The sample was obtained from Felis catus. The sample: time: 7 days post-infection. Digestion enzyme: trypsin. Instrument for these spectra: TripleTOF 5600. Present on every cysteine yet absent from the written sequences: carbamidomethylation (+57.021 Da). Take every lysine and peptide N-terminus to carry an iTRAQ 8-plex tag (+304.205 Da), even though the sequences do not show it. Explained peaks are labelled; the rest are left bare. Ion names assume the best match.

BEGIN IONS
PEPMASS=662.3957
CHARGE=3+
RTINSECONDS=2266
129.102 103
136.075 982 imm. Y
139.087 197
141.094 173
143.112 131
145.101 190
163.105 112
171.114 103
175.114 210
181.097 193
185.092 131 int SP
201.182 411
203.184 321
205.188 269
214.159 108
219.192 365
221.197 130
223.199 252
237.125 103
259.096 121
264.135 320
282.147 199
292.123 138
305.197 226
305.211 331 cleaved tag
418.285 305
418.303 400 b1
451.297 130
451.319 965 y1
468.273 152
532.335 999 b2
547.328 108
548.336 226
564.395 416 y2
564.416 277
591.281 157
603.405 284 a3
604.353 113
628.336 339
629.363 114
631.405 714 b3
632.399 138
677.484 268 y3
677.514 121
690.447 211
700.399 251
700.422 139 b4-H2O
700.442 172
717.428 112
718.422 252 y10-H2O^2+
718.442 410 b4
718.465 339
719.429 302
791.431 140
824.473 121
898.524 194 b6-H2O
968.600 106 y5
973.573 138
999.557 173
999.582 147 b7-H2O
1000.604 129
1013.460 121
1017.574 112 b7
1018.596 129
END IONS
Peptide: INVSPTTYQLLK [confident]
Monoisotopic mass: 1984.1818 Da; Error: -8.3 ppm; Explained intensity: 44%; Measured neutral mass: 1984.165 Da; Order not fixed by the main ion series: P5-T7, Y8-Q9